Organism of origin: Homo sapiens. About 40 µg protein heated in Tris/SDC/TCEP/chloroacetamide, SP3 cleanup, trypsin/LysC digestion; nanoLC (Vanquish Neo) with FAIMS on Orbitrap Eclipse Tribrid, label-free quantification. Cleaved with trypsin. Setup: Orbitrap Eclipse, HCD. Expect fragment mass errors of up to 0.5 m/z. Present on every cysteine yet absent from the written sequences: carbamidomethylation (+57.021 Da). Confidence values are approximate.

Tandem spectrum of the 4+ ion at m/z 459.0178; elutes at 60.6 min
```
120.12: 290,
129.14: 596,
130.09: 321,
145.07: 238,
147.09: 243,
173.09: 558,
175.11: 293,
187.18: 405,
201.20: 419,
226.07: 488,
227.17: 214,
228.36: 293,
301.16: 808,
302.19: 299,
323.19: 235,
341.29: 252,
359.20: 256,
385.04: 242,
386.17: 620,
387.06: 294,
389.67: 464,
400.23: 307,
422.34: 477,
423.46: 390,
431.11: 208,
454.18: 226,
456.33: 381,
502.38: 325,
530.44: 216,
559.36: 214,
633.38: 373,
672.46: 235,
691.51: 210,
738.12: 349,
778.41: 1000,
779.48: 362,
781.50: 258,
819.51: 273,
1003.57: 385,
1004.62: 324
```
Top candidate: VTASSGITIPKPPKPPDK
How sure: 99%
PTMs: none
Monoisotopic mass: 1832.0407 Da
Share of listed intensity explained: 36%
From protein: SWI/SNF-related matrix-associated actin-dependent regulator of chromatin subfamily E member 1 (SMARCE1, Q969G3)
Protein positions: 51-68
Species: Homo sapiens
Residues the ladder does not order: V1-T2, S4-I9, P10-K11, P12-K14, P15-D17
Fragment ions: 778.41 [y(7)], 129.14 [y(1)-H2O], 173.09 [a(2)], 201.20 [b(2)], 1003.57 [y(9)], 456.33 [y(4)], 779.48 [y(7) isotope], 738.12 [y(14)^2+ or b(15)^2+], 502.38 [y(9)^2+], 781.50 [y(15)^2+], 359.20 [y(3) or b(4)], 147.09 [y(1)]